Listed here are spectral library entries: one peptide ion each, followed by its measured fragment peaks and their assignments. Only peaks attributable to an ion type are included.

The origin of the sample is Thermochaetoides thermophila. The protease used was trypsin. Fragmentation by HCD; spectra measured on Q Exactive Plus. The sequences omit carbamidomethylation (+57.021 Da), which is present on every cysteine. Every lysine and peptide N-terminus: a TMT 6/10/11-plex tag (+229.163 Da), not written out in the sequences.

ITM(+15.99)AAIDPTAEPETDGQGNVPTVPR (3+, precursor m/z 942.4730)
(961.520 1.00) (b7)
(569.339 0.96) (y5)
(1466.719 0.53) (y14)
(897.524 0.53) (b7-64)
(272.171 0.52) (y2)
(846.494 0.47) (b6)
(733.410 0.36) (b5)
(1024.549 0.29) (y10)
(839.472 0.26) (y8)
(1359.700 0.26) (b11)
(662.372 0.24) (b4)
(1240.625 0.17) (y12)
(1139.574 0.17) (y11)
(181.097 0.17) (int(PT-18))
(669.413 0.14) (b5-64)
(227.102 0.13) (int(EP))
(230.169 0.12) (whole tag)
(199.107 0.12) (int(PT))
(1295.707 0.11) (b11-64)
(668.410 0.10) (y6)
(443.176 0.09) (int(PETD))
(733.864 0.09) (y14(2+))
(399.186 0.09) (int(PTAE))
(591.336 0.08) (b3)
(175.119 0.08) (y1)
(1230.661 0.08) (b10)
(255.144 0.07) (y2-17)
(967.531 0.07) (y9)
Assignment confidence: secure